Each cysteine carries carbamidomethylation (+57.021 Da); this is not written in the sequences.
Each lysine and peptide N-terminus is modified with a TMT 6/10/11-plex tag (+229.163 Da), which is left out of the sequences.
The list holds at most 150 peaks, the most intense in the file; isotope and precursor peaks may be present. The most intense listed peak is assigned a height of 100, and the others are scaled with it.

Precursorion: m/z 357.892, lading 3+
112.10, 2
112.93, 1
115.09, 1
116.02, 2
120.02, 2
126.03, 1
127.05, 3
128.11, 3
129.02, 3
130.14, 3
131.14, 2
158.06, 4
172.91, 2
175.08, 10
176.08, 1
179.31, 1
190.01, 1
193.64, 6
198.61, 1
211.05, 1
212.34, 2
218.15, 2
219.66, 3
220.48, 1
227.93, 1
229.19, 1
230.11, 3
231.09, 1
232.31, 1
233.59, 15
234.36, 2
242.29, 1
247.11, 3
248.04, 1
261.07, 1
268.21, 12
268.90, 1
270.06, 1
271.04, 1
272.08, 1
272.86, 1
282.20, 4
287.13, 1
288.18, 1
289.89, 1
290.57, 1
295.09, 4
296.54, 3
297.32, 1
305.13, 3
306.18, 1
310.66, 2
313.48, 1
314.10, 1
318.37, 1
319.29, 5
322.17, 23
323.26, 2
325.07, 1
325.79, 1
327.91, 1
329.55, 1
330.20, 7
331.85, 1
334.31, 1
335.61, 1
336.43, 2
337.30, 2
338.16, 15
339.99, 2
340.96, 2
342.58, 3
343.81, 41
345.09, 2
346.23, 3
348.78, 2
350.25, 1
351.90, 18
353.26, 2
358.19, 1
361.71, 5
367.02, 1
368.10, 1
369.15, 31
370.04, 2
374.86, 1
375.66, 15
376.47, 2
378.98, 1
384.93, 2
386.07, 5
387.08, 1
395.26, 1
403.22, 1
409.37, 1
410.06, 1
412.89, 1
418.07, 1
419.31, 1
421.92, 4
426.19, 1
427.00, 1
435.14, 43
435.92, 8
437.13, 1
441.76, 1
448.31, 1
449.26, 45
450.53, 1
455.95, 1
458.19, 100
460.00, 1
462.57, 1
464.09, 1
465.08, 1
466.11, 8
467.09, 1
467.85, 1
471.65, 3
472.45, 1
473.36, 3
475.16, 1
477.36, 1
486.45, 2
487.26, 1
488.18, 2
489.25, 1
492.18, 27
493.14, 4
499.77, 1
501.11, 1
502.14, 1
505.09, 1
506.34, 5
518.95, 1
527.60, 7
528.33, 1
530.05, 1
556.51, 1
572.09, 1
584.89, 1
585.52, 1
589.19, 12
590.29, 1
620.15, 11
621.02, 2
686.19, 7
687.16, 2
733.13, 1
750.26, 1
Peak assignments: 449.26 b(6)^2+; 435.14 y(3); 343.81 y(6)^2+; 492.18 y(4); 322.17 y(2); 351.90 prec-H2O^3+; 375.66 b(5)^2+; 589.19 y(5); 620.15 b(4)-NH3; 175.08 y(1); 686.19 y(6); 386.07 b(1); 295.09 y(5)^2+; 493.14 y(4) isotope; 120.02 imm(F); 621.02 b(4)-NH3 isotope; 687.16 y(6) isotope; 387.08 b(1) isotope; 590.29 y(5) isotope
Suggested sequence: RPPGLFR
Estimated confidence: 0.99
Other contenders: none close
Mods: only the fixed ones | Molecular formula: C47[13C]4H83N14[15N]O10 | Calculated monoisotopic mass: 1070.6552 Da | Intensity explained: 42% | Bond coverage: 6 of 6 | Neutral mass: 1070.654 Da | Order not shown by the fragments: none

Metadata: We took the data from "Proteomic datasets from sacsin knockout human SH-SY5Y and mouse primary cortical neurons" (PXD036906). Derived from Mus musculus. Digested with trypsin. Peptides were fragmented with CID. Expect fragment mass errors of up to 0.5 m/z.